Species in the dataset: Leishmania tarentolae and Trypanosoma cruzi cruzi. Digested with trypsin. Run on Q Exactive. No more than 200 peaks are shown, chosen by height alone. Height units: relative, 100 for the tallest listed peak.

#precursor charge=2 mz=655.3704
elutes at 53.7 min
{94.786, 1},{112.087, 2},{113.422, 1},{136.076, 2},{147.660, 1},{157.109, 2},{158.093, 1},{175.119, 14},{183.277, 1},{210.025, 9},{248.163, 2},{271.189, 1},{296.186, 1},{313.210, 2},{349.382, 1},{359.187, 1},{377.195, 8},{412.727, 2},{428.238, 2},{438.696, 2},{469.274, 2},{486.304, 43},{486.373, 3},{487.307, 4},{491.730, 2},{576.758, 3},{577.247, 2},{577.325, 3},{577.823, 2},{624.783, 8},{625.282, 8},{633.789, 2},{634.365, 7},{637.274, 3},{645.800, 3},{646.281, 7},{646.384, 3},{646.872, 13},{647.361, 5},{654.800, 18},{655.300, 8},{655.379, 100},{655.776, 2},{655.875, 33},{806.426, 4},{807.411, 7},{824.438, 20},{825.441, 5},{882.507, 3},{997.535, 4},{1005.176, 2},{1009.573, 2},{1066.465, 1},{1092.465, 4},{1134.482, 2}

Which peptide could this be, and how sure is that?
RRDLPADPITR
Confidence: 0.99

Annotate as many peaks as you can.
m/z 112.087: Imm-R-NH3
m/z 157.109: y1-H2O
m/z 158.093: y1-NH3
m/z 175.119: y1
m/z 296.186: b2-NH3
m/z 313.210: b2
m/z 412.727: b7++
m/z 428.238: b3
m/z 469.274: y4-NH3
m/z 486.304: y4
m/z 487.307: y4 M+1
m/z 577.325: y10++
m/z 577.823: y10++ M+1
m/z 806.426: b7-H2O
m/z 807.411: b7-NH3
m/z 824.438: b7
m/z 825.441: b7 M+1
m/z 882.507: y8
m/z 997.535: y9

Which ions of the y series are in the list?
y1, y4, y8, y9 and y10.